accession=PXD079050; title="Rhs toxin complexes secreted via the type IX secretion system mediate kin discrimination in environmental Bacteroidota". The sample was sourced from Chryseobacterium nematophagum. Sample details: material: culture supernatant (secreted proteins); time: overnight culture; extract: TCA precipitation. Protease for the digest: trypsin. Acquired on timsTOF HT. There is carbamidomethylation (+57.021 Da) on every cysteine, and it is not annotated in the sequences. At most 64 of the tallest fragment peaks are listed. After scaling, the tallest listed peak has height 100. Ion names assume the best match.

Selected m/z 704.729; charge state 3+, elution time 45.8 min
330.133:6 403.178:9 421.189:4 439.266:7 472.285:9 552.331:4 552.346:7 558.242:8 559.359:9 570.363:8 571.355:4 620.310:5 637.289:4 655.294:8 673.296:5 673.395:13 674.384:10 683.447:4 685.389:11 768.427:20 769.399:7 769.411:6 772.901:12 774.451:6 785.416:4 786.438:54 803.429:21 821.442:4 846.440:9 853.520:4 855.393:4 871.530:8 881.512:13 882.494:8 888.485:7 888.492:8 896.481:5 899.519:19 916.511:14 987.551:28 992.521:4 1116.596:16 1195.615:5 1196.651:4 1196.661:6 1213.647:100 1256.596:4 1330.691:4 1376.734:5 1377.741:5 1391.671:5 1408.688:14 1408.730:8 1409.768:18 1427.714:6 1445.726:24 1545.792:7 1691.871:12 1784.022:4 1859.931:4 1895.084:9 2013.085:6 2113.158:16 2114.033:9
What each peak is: 559.359 [y5]; 674.384 [y6]; 803.429 [y7]; 916.511 [y8]; 987.551 [y9]; 1116.596 [y10]; 1213.647 [y11]; 571.355 [b5]; 685.389 [b6]; 786.438 [b7]; 899.519 [b8]; 1196.651 [b11]; 785.416 [y7-H2O]; 1409.768 [y13-H2O]; 768.427 [b7-H2O]; 769.411 [b7-NH3]; 881.512 [b8-H2O]; 882.494 [b8-NH3]; 871.530 [a8]; 655.294 [int PEAIED]
Ranking:
* SEIKLNTIPEAIEDLKNGK | firm
PTMs: none; Theoretical neutral mass: 2111.1474 Da; Cleavages seen: 10 of 18; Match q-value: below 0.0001; From protein: 3,4-dihydroxy-2-butanone 4-phosphate synthase (ribB, A0A3M7TIF2); Observed mass: 2111.165 Da; Residues the ladder does not order: S1-L5, L15-K19